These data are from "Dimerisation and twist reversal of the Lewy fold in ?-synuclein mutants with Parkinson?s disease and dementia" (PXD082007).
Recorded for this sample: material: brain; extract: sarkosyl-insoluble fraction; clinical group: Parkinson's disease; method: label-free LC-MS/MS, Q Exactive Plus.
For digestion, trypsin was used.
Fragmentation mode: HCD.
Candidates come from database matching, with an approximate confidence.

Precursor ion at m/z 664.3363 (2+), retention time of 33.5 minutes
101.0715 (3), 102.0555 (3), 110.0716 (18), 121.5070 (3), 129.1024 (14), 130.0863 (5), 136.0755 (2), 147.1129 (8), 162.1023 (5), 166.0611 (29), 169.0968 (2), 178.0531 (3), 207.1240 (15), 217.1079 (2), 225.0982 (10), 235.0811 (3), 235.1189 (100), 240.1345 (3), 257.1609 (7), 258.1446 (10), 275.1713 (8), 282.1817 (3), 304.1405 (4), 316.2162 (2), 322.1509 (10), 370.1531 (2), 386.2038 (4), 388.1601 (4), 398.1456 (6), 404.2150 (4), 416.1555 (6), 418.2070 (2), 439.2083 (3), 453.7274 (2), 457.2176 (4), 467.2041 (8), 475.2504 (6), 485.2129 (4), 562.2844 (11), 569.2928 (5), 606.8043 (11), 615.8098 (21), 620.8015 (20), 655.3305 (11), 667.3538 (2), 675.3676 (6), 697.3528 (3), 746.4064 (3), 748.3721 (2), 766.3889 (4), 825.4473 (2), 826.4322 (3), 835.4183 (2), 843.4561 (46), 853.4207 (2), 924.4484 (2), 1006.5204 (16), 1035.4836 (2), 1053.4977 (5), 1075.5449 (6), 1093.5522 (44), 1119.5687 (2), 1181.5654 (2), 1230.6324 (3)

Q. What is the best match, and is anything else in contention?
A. PHSYPALSAEQK (99%)

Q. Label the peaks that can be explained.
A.
101.0715 → imm(Q)
102.0555 → imm(E)
110.0716 → imm(H)
129.1024 → y1-H2O
130.0863 → y1-NH3
136.0755 → imm(Y)
147.1129 → y1
169.0968 → int PA
207.1240 → a2
217.1079 → b2-H2O
225.0982 → int HS
235.1189 → b2
257.1609 → y2-H2O
258.1446 → y2-NH3
275.1713 → y2
282.1817 → int PAL
304.1405 → b3-H2O
322.1509 → b3
370.1531 → int HSY-H2O
386.2038 → y3-H2O
388.1601 → int HSY
404.2150 → y3
418.2070 → b8-H2O++
453.7274 → b9-H2O++
457.2176 → a4
467.2041 → b4-H2O
475.2504 → y4
485.2129 → b4
562.2844 → y5
569.2928 → int PALSAE
606.8043 → y11-H2O++
615.8098 → y11++
655.3305 → precursor-H2O++
675.3676 → y6
746.4064 → y7
748.3721 → b7-H2O
766.3889 → b7
825.4473 → y8-H2O
826.4322 → y8-NH3
843.4561 → y8
853.4207 → b8
1006.5204 → y9
1035.4836 → b10-H2O
1053.4977 → b10
1075.5449 → y10-H2O
1093.5522 → y10
1181.5654 → b11

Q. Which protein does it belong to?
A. Fructose-bisphosphate aldolase C (ALDOC, P09972), residues 2 to 13.